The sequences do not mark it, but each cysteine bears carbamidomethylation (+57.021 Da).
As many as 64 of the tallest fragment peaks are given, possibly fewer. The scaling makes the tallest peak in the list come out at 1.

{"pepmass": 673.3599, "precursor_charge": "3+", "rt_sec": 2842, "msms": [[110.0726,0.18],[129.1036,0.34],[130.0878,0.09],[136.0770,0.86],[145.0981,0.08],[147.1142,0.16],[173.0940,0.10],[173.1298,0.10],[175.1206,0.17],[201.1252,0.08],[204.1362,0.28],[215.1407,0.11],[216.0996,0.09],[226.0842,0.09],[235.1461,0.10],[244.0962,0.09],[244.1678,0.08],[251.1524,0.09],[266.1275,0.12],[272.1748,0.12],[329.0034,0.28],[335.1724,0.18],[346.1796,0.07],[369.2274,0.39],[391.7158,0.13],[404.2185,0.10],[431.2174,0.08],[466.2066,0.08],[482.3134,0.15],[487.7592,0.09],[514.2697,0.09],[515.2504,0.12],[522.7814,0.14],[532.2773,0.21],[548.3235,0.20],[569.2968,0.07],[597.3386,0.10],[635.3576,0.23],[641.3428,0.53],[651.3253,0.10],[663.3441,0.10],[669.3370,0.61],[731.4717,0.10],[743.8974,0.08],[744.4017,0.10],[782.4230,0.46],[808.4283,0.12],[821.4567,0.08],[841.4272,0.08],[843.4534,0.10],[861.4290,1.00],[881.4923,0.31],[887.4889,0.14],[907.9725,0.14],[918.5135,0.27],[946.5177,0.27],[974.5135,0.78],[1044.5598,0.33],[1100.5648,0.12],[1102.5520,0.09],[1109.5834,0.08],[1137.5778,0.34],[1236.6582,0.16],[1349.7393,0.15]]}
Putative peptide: RQQLDYGIYVIHQAEGK 99%
Error: +9.8 ppm
Intensity explained: 71%
Source protein: Beta-1,4-galactosyltransferase 4 (B4GALT4, O60513)
Protein positions: 150-166
Order not fixed by the main ion series: R1-D5, Y6-G7
Identified fragments:
110.0726,H immonium
129.1036,y1-H2O
130.0878,y1-NH3
136.0770,Y immonium
147.1142,y1
204.1362,y2
251.1524,IH internal
266.1275,HQ internal
335.1724,y6^2
391.7158,y7^2
404.2185,y4
431.2174,b7^2
466.2066,HQAE internal
487.7592,b8^2
514.2697,y5-H2O
515.2504,y5-NH3
522.7814,y9^2
532.2773,y5
569.2968,b9^2
641.3428,b5
651.3253,y6-H2O
669.3370,y6
743.8974,b12^2
744.4017,b12^2 13C
782.4230,y7
843.4534,b14^2
861.4290,b7
881.4923,y8
907.9725,b15^2
946.5177,a8
974.5135,b8
1044.5598,y9
1109.5834,a9
1137.5778,b9
1236.6582,b10
1349.7393,b11

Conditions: Species sampled: Homo sapiens. Fragmentation: HCD.